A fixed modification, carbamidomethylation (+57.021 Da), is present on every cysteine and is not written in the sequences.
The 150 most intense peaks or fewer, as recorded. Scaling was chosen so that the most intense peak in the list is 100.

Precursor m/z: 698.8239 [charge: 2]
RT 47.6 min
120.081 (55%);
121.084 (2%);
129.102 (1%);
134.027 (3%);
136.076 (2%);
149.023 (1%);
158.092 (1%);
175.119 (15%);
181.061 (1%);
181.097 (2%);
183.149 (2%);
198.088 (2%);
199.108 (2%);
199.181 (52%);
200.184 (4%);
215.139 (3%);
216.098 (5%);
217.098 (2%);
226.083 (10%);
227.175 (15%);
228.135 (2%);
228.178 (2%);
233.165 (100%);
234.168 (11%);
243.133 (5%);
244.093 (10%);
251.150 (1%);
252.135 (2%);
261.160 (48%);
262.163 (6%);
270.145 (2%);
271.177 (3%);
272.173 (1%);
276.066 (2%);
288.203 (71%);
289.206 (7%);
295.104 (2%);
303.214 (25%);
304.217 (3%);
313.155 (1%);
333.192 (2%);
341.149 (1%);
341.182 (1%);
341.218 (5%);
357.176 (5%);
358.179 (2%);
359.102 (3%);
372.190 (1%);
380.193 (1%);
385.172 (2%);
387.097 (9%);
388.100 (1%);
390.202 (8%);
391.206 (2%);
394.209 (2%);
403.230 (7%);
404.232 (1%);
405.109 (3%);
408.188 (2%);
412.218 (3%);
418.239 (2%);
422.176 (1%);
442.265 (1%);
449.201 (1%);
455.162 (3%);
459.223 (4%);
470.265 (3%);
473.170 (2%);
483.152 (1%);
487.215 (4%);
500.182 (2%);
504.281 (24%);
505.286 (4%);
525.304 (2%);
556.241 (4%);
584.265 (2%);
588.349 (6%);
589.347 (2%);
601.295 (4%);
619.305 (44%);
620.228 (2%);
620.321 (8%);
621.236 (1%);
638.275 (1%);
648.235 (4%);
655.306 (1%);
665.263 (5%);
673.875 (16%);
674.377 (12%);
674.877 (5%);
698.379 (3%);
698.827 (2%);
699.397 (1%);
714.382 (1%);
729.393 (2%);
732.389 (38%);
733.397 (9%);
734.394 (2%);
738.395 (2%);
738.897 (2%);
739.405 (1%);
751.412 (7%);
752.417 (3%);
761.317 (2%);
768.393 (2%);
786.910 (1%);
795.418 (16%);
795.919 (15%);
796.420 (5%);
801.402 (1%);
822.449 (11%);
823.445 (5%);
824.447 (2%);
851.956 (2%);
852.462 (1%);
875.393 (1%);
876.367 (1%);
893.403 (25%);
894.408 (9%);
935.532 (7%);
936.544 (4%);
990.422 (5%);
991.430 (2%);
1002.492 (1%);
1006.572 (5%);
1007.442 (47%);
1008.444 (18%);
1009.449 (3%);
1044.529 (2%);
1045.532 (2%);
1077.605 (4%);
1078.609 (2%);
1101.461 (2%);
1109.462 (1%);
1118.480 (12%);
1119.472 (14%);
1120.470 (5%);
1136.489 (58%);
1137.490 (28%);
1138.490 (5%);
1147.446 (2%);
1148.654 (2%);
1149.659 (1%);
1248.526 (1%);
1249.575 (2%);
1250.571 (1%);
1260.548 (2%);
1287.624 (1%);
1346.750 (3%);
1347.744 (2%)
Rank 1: FLEN[+0.9840]CLDTDLR
P(correct): 99%
Other candidates: n/a
PTMs: deamidation on N4
Share of listed intensity explained: 63%
Backbone bonds with an ion: 9 of 10
Protein match: FAD-dependent oxidoreductase domain-containing protein 2 (FOXRED2, Q8IWF2)
Taxon: Homo sapiens
Precursor neutral mass: 1395.633 Da
Residues whose order the peaks leave open: N4-C5
Peaks accounted for: 120.08 imm(F), 121.08 imm(F) iso1, 158.09 y(1)-NH3, 175.12 y(1), 215.14 int(LE-CO), 233.17 a(2), 234.17 a(2) iso1, 243.13 int(LE), 261.16 b(2), 262.16 b(2) iso1, 271.18 y(2)-NH3, 276.07 int(N[+0.9840]C), 288.20 y(2), 289.21 y(2) iso1, 372.19 b(3)-H2O, 387.10 int(EN[+0.9840]C-H2O), 388.10 int(EN[+0.9840]C-H2O) iso1, 390.20 b(3), 391.21 b(3) iso1, 403.23 y(3), 404.23 y(3) iso1, 405.11 int(EN[+0.9840]C), 487.22 b(4)-H2O, 504.28 y(4), 505.29 y(4) iso1, 601.30 y(5)-H2O, 619.31 y(5), 648.24 b(5)-NH3, 665.26 b(5), 698.83 precursor 2+, 714.38 y(6)-H2O, 732.39 y(6), 733.40 y(6) iso1, 734.39 y(6) iso2, 761.32 b(6)-NH3, 875.39 y(7)-NH3, 990.42 y(8)-NH3, 991.43 y(8)-NH3 iso1, 1007.44 y(8), 1008.44 y(8) iso1, 1009.45 y(8) iso2, 1118.48 y(9)-H2O, 1119.47 y(9)-NH3, 1120.47 y(9)-NH3 iso1, 1136.49 y(9), 1137.49 y(9) iso1, 1138.49 y(9) iso2, 1249.58 y(10), 1250.57 y(10) iso1

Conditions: The sample derives from Homo sapiens. The proteins underwent trypsin digestion. The fragmentation method was HCD.